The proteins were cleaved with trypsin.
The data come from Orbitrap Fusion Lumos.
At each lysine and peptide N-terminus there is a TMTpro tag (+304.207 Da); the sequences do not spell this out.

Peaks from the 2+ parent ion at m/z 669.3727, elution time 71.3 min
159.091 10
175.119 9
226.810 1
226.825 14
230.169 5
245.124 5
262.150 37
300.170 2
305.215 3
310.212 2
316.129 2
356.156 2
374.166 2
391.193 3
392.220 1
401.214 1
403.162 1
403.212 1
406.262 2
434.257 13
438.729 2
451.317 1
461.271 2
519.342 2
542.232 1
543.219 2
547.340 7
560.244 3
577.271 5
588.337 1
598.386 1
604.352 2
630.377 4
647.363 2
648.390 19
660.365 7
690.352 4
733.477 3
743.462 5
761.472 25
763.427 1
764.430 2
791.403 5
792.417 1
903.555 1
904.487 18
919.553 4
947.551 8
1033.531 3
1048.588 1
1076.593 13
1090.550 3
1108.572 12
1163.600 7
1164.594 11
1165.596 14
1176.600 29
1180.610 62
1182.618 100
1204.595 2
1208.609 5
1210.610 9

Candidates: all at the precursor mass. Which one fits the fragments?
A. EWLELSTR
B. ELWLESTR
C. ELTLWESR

C (ELTLWESR). Tally of matched b and y ions: 3 for A, 5 for B and 13 for C.

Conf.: near certain
Peak labels:
159.091,immonium W
175.119,y1+
245.124,y2-NH3+
262.150,y2+
305.215,tag ion
374.166,y3-NH3+
391.193,y3+
401.214,internal TLW
403.162,internal WES
406.262,a1+
434.257,b1+
519.342,a2+
547.340,b2+
560.244,y4-NH3+
577.271,y4+
630.377,b3-H2O+
648.390,b3+
660.365,precursor-H2O++
690.352,y5+
733.477,a4+
743.462,b4-H2O+
761.472,b4+
791.403,y6+
904.487,y7+
919.553,a5+
947.551,b5+
1076.593,b6+